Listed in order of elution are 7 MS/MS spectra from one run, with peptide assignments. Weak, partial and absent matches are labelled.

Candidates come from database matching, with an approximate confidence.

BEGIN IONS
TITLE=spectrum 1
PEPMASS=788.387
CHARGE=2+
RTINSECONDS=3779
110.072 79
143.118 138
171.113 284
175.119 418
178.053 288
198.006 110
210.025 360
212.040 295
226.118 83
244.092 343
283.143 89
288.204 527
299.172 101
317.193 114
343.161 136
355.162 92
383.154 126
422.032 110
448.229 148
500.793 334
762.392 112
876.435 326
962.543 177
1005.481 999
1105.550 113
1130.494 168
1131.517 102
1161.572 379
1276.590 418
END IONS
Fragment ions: -
Likeliest peptide: no reliable match

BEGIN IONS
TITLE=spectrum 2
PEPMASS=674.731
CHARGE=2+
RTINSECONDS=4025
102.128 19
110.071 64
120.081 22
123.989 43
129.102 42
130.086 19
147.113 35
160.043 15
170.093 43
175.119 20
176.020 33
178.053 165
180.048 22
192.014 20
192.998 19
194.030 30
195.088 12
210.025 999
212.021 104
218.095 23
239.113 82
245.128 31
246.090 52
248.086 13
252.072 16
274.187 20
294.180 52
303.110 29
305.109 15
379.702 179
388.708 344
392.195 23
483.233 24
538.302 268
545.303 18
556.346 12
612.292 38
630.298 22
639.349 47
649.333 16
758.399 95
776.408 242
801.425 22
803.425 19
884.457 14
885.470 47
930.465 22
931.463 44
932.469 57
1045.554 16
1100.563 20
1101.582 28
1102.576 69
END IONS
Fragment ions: -
Likeliest peptide: unassigned

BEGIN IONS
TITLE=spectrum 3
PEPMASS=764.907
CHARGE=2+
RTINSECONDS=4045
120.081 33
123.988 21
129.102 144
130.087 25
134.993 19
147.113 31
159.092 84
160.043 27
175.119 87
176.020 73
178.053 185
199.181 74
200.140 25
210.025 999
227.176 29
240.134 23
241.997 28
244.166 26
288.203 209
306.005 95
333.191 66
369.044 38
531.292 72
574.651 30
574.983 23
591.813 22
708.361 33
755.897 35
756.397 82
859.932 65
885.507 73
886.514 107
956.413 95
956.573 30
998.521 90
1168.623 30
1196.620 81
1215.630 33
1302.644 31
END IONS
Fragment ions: 129.102 y1-18, 130.087 y1-17, 147.113 y1, 159.092 imm(W), 199.181 a2, 227.176 b2, 333.191 y2, 531.292 y4, 708.361 y11^2, 755.897 precursor-18^2, 756.397 precursor-17^2, 998.521 b8, 1168.623 a10, 1196.620 b10, 1302.644 y10
Likeliest peptide: LLETQREQPTWK 75%

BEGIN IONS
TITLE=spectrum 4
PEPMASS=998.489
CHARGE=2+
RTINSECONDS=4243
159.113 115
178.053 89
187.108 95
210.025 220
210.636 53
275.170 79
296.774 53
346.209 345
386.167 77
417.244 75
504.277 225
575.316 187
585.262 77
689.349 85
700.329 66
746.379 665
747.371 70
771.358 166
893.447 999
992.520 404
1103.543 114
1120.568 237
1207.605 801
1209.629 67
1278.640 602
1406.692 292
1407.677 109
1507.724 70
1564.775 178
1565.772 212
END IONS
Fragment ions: -
Likeliest peptide: unknown

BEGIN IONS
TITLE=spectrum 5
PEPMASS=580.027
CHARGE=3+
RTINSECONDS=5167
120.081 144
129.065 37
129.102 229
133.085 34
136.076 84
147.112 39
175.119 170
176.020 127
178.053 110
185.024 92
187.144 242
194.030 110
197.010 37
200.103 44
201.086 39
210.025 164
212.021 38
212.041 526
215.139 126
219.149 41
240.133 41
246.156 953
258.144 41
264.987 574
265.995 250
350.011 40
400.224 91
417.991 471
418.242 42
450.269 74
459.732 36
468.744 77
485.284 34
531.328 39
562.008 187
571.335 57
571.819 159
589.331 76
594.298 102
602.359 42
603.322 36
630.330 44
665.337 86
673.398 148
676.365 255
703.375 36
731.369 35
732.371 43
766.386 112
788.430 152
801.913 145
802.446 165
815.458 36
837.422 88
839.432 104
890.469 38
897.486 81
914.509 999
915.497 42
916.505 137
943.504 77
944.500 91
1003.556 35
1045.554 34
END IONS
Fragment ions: -
Likeliest peptide: none found

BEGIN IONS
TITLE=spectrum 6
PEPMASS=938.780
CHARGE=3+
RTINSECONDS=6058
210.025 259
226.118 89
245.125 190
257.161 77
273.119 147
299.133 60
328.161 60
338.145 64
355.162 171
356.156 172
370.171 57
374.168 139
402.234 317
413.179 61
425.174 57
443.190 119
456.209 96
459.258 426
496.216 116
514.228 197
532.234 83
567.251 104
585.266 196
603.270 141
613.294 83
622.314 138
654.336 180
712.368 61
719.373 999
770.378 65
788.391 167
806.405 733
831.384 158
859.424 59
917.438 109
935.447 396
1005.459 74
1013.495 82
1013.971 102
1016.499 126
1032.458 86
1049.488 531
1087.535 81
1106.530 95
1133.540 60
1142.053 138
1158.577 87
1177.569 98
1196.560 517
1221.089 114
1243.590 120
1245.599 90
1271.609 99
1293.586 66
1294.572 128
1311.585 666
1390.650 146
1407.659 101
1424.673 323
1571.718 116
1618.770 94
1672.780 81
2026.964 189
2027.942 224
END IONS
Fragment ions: -
Likeliest peptide: unknown

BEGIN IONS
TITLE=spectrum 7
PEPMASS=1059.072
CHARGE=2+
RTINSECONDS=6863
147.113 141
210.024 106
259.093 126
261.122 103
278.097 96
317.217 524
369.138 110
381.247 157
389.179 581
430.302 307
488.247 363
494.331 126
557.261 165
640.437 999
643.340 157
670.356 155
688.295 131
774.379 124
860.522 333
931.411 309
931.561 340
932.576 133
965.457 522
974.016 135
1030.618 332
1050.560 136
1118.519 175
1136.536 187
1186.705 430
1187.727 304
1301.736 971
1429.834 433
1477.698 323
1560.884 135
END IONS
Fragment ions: -
Likeliest peptide: no confident match

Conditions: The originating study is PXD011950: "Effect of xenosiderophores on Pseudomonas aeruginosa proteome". In terms of species, the sample is from Pseudomonas aeruginosa PAO1. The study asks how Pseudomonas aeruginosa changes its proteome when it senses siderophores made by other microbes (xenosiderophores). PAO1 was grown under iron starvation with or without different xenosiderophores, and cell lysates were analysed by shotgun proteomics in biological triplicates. Experimental condition: strain: PAO1; material: cell lysate; medium: iron-starvation medium. Proteolytic enzyme: trypsin. Run on Q Exactive.